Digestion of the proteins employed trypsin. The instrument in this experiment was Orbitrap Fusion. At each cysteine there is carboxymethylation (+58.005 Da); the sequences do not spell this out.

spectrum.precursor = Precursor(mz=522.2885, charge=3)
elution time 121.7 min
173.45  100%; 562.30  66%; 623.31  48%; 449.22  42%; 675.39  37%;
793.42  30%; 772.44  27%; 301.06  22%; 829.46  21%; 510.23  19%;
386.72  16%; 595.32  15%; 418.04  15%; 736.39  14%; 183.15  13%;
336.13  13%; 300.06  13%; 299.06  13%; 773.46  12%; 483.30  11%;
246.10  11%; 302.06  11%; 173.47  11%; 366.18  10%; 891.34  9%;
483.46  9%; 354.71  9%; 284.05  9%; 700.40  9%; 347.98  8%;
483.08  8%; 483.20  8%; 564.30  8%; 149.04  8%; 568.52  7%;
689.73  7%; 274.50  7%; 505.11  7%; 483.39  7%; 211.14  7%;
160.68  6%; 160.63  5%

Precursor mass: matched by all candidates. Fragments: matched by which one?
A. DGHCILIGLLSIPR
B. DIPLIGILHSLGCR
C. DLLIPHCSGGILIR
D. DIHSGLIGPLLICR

D = DIHSGLIGPLLICR. How many b and y ions match? 0 for A, 1 for B, 0 for C and 12 for D.

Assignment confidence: very high
Peaks accounted for: y2 336.13 | y3 449.22 | y4 562.30 | y5 675.39 | y6 772.44 | y6++ 386.72 | y7 829.46 | b3 366.18 | b5 510.23 | b6 623.31 | b7 736.39 | b8 793.42 | a6 595.32 | internal PL-CO 183.15 | internal PL 211.14